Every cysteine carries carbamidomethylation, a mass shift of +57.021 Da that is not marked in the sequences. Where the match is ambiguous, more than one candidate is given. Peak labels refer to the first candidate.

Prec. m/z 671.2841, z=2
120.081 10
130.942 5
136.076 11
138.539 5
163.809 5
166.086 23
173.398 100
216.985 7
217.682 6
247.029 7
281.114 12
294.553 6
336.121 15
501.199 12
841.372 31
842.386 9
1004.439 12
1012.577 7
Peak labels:
y1 +F 166.086
y2 +D 281.114
y4 +YG 501.199
b9 841.372
b10 +Y 1004.439
internal YGD 336.121
imm(F) 120.081
imm(Y) 136.076
Shortlist: {"DPATGDQGVYGDF": 0.90}
Molecular formula: C58H80N14O23; Theoretical neutral mass: 1340.5521 Da; Share of listed intensity explained: 44%; Protein match: Pyruvate, phosphate dikinase (ppdK, A0A0D8FS54); Location: 261-273; Protein's organism: Ferrimicrobium acidiphilum; Precursor neutral mass: 1340.554 Da; Cleavage: one end was not made by the enzyme

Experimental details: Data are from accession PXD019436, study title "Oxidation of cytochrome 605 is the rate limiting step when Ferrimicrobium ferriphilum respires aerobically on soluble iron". The sample was obtained from Ferrimicrobium acidiphilum DSM 19497. Experimental condition: run type: fraction series; strain: DSM 19497; material: cells; fraction: basic reverse phase fraction 02. For digestion, trypsin was used. The spectra come from Orbitrap Fusion, and fragmentation was by HCD.